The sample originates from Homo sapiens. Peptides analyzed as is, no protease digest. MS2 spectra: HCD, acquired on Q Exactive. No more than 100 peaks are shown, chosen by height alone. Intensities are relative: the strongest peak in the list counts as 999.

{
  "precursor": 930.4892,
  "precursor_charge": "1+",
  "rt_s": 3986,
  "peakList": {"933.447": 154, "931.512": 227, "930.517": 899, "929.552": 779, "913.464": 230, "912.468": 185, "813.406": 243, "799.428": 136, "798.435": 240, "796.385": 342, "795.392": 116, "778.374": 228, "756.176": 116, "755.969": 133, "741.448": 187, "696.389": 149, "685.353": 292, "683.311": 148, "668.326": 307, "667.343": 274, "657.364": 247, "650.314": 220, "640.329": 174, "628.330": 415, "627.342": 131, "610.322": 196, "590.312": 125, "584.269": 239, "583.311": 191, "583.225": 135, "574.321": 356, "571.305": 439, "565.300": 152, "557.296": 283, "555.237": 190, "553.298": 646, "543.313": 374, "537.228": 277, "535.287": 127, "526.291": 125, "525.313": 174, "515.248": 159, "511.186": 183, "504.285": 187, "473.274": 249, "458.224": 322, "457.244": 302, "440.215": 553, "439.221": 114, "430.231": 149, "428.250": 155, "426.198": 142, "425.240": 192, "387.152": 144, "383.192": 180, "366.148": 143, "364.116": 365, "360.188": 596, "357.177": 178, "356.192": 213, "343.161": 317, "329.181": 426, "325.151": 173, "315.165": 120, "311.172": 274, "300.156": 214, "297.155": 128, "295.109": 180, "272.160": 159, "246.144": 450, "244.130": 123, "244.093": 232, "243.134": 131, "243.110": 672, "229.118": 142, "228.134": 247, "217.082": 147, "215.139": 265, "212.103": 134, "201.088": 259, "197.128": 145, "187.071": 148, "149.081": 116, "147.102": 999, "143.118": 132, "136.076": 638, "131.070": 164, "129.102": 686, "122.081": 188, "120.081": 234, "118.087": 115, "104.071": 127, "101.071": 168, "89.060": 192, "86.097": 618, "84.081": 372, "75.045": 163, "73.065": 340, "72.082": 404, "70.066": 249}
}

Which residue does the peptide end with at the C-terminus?
Valine, V.

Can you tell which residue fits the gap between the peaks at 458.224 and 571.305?
The interval measures 113.081 and matches leucine or isoleucine (L/I), residue mass 113.084.

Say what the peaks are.
72.082 is immonium V; 86.097 is immonium L/I; 101.071 is immonium Q; 118.087 is y1; 187.071 is b2; 228.134 is y2-18; 244.093 is b3; 246.144 is y2; 272.160 is internal GIT; 300.156 is internal EGI; 329.181 is a4; 356.192 is internal LNQ; 357.177 is b4; 360.188 is y3; 430.231 is a5; 440.215 is b5-18; 457.244 is internal TLNQ; 458.224 is b5; 473.274 is y4; 543.313 is a6; 553.298 is b6-18; 557.296 is y5-17; 571.305 is b6; 574.321 is y5; 667.343 is b7-18; 668.326 is b7-17; 685.353 is b7; 795.392 is b8-18; 796.385 is b8-17; 813.406 is b8; 912.468 is precursor-18; 913.464 is precursor-17

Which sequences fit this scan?
* GEGITLNQV, probability 0.99

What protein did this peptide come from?
Histone-lysine N-methyltransferase SUV39H1 (SUV39H1, O43463), residues 169 to 177.

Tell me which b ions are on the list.
b2, b3, b4, b5, b6, b7 and b8.

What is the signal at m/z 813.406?
m/z 813.406 = b8; the first 8 residues (GEGITLNQ), charge 1+.

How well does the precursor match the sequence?
From the calculated m/z, 930.4891, an error of +0.1 ppm follows.